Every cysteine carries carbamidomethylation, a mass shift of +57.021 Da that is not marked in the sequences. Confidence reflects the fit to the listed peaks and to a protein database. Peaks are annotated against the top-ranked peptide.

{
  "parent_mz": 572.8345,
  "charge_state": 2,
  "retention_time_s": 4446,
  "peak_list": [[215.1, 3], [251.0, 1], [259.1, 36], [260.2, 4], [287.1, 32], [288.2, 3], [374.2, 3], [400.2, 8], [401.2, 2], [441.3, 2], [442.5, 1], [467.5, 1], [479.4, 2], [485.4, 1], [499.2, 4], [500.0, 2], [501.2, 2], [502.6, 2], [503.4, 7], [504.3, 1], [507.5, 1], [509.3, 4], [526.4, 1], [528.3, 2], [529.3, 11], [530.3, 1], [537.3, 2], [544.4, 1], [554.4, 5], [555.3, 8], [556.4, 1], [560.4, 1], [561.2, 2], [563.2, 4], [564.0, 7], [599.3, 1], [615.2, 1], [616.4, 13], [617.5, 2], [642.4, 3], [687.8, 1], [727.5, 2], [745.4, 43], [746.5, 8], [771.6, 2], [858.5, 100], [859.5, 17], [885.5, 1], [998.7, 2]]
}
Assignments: y7 = 858.5; y6 = 745.4; a2 = 259.1; b2 = 287.1; y7 13C = 859.5; y5 = 616.4; b4 = 529.3; y6 13C = 746.5; b3 = 400.2; y4 = 503.4; p-H2O++ = 564.0; b5 = 642.4; y3 = 374.2; b6 = 771.6; y5 13C = 617.5; y6-H2O = 727.5; b3 13C = 401.2; y4 13C = 504.3; b7 = 885.5; b4 13C = 530.3
Best match: [Delta:H(2)C(2)]-FLIELENLK
Probability: 75%
Neutral mass: 1143.654 Da

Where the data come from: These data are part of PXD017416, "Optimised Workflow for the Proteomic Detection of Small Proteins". Biological source: Bacillus subtilis subsp. subtilis str. 168. The sample: strain: 168 trp+; material: cells (intracellular proteins); extract: Lys-C digest; method: LTQ Orbitrap Elite, CID. Fragmentation by CID. Low-resolution MS/MS; allow 0.5 m/z on fragment masses.